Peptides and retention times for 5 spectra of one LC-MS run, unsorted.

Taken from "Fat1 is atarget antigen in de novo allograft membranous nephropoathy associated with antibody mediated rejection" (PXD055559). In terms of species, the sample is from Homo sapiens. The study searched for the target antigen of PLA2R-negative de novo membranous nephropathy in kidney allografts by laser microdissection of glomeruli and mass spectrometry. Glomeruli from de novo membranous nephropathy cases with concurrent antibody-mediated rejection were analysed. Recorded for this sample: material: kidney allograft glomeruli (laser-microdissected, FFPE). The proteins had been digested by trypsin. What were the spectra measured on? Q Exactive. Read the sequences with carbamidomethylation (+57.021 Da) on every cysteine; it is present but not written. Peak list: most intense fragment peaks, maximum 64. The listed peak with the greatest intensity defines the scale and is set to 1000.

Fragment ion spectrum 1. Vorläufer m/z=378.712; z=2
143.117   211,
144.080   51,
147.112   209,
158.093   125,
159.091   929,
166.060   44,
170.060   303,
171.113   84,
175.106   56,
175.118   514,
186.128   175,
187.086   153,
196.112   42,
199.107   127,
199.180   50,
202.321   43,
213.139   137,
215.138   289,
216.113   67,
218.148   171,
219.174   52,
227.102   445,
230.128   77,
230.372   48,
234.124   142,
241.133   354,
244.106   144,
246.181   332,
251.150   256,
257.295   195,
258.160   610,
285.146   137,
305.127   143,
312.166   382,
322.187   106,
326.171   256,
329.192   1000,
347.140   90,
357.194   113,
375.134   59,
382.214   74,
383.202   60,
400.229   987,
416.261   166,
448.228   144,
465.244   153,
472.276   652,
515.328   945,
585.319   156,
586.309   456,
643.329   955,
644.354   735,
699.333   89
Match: LGWAPGR (very high)
Marked peaks: 175.118 [y1+ +R]; 329.192 [y3+ +PG]; 400.229 [y4+ +A]; 586.309 [y5+ +W]; 643.329 [y6+ +G]; 171.113 [b2+ +LG]; 357.194 [b3+ +W]; 158.093 [y1-NH3+]; 312.166 [y3-NH3+]; 383.202 [y4-NH3+]; 285.146 [y5-NH3++]; 143.117 [a2+]; 216.113 [int GW-CO]; 244.106 [int GW]; 159.091 [imm(W)]
Eluted at 51.5 min

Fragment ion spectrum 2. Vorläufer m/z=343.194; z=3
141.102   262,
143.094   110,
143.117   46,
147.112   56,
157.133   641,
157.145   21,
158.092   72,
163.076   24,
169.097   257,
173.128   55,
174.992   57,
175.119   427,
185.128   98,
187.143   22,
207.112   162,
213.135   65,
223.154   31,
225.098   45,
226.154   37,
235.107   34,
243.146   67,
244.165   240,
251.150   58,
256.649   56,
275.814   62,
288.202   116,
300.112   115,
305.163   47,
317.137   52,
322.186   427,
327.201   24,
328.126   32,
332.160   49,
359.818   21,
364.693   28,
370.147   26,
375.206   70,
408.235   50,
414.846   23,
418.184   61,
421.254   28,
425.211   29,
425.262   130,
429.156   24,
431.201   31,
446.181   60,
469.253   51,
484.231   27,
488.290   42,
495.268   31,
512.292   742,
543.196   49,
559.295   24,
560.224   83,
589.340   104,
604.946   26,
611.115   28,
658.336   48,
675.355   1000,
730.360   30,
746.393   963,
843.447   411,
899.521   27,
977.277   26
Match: AIPAYSHLR (very high)
Marked peaks: 175.119 [y1+ +R]; 288.202 [y2+ +L]; 425.262 [y3+ +H]; 213.135 [y3++]; 512.292 [y4+ +S]; 256.649 [y4++]; 675.355 [y5+ +Y]; 746.393 [y6+ +A]; 843.447 [y7+ +P]; 185.128 [b2+ +AI]; 158.092 [y1-NH3+]; 408.235 [y3-NH3+]; 495.268 [y4-NH3+]; 658.336 [y5-NH3+]; 364.693 [y6-H2O++]; 157.133 [a2+]; 141.102 [int PA-CO]; 169.097 [int PA]; 207.112 [int AY-CO]; 223.154 [int HL-CO]; 225.098 [int SH]; 235.107 [int AY]; 251.150 [int HL]; 332.160 [int PAY]
Eluted at 43.1 min

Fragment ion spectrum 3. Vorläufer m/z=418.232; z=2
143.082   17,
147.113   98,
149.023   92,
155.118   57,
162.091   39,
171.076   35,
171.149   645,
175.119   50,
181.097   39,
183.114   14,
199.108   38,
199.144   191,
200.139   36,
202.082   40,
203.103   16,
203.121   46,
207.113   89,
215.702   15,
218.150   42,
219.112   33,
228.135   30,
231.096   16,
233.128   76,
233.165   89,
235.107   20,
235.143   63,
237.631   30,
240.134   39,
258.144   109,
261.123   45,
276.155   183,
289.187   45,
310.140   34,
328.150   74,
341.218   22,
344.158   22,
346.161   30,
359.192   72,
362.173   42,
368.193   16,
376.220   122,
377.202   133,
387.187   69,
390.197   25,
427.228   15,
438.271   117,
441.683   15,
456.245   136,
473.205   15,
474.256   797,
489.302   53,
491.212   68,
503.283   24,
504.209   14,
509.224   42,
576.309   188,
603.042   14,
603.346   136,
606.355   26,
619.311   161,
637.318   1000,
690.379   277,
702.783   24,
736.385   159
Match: VVYPTEK (very high)
Marked peaks: 147.113 [y1+ +K]; 276.155 [y2+ +E]; 377.202 [y3+ +T]; 474.256 [y4+ +P]; 237.631 [y4++]; 637.318 [y5+ +Y]; 736.385 [y6+ +V]; 199.144 [b2+ +VV]; 258.144 [y2-H2O+]; 359.192 [y3-H2O+]; 456.245 [y4-H2O+]; 619.311 [y5-H2O+]; 171.149 [a2+]; 181.097 [int PT-H2O]; 199.108 [int PT]; 203.103 [int TE-CO]; 231.096 [int TE]; 233.128 [int YP-CO]; 261.123 [int YP]; 310.140 [int PTE-H2O]; 328.150 [int PTE]; 344.158 [int YPT-H2O]; 362.173 [int YPT]; 491.212 [int YPTE]
Eluted at 32.2 min

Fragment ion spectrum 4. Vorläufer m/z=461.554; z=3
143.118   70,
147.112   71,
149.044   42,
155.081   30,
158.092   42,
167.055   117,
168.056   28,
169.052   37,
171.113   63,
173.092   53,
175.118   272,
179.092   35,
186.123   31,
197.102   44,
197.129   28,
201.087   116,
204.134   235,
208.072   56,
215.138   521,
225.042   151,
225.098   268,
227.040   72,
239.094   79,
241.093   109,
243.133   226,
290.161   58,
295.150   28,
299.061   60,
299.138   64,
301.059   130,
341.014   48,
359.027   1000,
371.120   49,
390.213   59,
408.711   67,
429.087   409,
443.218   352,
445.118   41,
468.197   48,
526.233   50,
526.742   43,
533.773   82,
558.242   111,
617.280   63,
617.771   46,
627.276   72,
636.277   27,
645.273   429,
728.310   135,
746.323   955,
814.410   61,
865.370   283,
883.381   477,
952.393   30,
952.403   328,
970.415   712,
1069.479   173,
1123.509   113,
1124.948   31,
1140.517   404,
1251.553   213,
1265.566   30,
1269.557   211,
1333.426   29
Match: LEAVSHTSDMHR (very high)
Marked peaks: 175.118 [y1+ +R]; 443.218 [y3+ +MH]; 558.242 [y4+ +D]; 645.273 [y5+ +S]; 746.323 [y6+ +T]; 883.381 [y7+ +H]; 970.415 [y8+ +S]; 1069.479 [y9+ +V]; 1140.517 [y10+ +A]; 1269.557 [y11+ +E]; 243.133 [b2+ +LE]; 158.092 [y1-NH3+]; 295.150 [y2-NH3+]; 728.310 [y6-H2O+]; 865.370 [y7-H2O+]; 952.403 [y8-H2O+]; 526.233 [y9-H2O++]; 1251.553 [y11-H2O+]; 215.138 [a2+]; 143.118 [int AV-CO]; 171.113 [int AV]; 173.092 [int EA-CO]; 197.102 [int SH-CO]; 201.087 [int EA]; 225.098 [int SH]
Eluted at 24.5 min

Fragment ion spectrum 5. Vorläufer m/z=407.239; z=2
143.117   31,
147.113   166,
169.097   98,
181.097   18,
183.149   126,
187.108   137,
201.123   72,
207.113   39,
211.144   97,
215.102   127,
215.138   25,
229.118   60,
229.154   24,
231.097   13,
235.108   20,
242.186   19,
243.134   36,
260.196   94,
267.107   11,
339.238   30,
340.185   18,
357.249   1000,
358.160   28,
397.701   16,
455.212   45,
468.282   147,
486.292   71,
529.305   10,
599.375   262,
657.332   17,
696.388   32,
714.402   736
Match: VDLEPLK (very high)
Marked peaks: 147.113 [y1+ +K]; 260.196 [y2+ +L]; 357.249 [y3+ +P]; 486.292 [y4+ +E]; 599.375 [y5+ +L]; 714.402 [y6+ +D]; 215.102 [b2+ +VD]; 242.186 [y2-H2O+]; 339.238 [y3-H2O+]; 468.282 [y4-H2O+]; 696.388 [y6-H2O+]; 187.108 [a2+]; 183.149 [int PL-CO]; 201.123 [int DL-CO]; 211.144 [int PL]; 215.138 [int LE-CO]; 229.118 [int DL]; 243.134 [int LE]; 340.185 [int LEP]; 358.160 [int DLE]; 455.212 [int DLEP]
Eluted at 57.3 min